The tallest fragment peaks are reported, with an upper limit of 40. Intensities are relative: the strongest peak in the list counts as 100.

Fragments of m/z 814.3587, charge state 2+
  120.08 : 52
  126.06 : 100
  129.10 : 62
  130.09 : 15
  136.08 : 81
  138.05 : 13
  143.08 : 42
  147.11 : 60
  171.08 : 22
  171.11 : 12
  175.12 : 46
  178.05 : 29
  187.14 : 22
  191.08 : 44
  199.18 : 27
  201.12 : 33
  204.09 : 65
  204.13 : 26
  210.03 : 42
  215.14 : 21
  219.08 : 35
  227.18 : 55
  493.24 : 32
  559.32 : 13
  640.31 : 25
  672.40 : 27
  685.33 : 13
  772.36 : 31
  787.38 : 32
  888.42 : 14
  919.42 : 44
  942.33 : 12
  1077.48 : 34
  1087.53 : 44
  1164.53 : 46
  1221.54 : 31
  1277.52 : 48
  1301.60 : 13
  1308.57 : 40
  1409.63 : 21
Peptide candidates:
1. SMTSGSGTFSYEFAR, probability 99%
Molecular formula: C70H102N18O25S | Calculated mass: 1626.6984 Da | Mass error: +2.7 ppm | Matched intensity: 36% | Backbone bonds with an ion: 9 of 14 | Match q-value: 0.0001 | Observed mass: 1626.703 Da
Fragment annotation:
immonium Y	136.08
immonium F	120.08
y10	1164.53
y1	175.12
a2	191.08
y7	919.42
y12	1308.57
b2	219.08
y9	1077.48
y11	1221.54
y6	772.36
y13	1409.63
y5	685.33

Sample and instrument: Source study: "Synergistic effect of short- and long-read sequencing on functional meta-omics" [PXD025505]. Experimental condition: organism: human gut metagenome; material: feces; clinical group: healthy; extract: protein fraction from sequential DNA/RNA/protein extraction, in-gel tryptic digest. The peptides come from proteins digested with trypsin. The instrument in this experiment was Q Exactive HF.